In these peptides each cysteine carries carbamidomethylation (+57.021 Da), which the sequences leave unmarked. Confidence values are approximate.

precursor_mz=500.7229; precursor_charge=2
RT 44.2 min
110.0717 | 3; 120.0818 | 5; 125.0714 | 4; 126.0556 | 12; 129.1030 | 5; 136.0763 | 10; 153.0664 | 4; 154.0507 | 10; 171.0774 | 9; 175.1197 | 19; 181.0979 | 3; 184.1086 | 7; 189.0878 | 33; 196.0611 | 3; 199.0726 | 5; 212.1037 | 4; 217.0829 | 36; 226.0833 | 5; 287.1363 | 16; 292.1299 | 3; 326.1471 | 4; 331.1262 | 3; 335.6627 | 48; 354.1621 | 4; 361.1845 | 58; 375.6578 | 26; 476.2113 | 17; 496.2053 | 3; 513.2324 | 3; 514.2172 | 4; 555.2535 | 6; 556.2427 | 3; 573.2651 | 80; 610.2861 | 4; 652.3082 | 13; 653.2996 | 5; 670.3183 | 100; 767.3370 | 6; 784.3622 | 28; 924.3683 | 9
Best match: SENPPDGER
Probability: 99%
Competing matches: nothing close
Elemental formula: C39H61N13O18 | Error: +5.5 ppm | Backbone bonds with an ion: 6 of 8 | Protein match: THO complex subunit 1 (THOC1, Q96FV9) | Neutral mass: 999.431 Da | Residues the ladder does not order: S1-E2, G7-E8
Matched peaks: 670.3183 -> y6 | 573.2651 -> y5 | 361.1845 -> y3 | 335.6627 -> y6²⁺ | 217.0829 -> b2 | 189.0878 -> a2 | 784.3622 -> y7 | 175.1197 -> y1 | 476.2113 -> y4 | 287.1363 -> y5²⁺ | 652.3082 -> y6-H2O | 184.1086 -> int. NP-CO | 555.2535 -> y5-H2O | 767.3370 -> y7-NH3 | 199.0726 -> b2-H2O | 212.1037 -> int. NP | 331.1262 -> b3 | 496.2053 -> int. PPDGE | 556.2427 -> y5-NH3

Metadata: Sample species: Homo sapiens. Frag. method: HCD.